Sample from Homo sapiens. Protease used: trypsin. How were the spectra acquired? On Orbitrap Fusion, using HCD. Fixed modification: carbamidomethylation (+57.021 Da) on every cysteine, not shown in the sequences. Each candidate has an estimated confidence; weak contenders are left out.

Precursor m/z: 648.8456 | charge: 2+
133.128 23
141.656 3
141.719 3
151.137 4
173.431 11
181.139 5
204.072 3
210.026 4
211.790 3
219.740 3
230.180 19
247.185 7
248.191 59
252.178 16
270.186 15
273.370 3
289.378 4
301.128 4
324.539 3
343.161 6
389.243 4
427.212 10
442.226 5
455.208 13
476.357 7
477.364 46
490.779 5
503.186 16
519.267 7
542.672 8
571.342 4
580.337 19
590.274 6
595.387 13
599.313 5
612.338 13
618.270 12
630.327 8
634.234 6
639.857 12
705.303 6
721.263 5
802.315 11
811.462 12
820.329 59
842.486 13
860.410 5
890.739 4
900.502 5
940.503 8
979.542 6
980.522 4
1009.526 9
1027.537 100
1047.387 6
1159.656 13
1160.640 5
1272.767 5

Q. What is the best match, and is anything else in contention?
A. VSMHYSDPK[+4.0251]PK[+4.0251]
Estimated probability: 0.99

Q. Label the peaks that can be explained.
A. {"y1-H2O+": 133.13, "y1+": 151.14, "y2-H2O+": 230.18, "y2+": 248.19, "a4+": 427.21, "b4+": 455.21, "y4+": 477.36, "int HYSD": 503.19, "a5+": 590.27, "y10++": 599.31, "b5+": 618.27, "b6+": 705.30, "b7-H2O+": 802.32, "b7+": 820.33, "y7+": 842.49, "y8+": 979.54}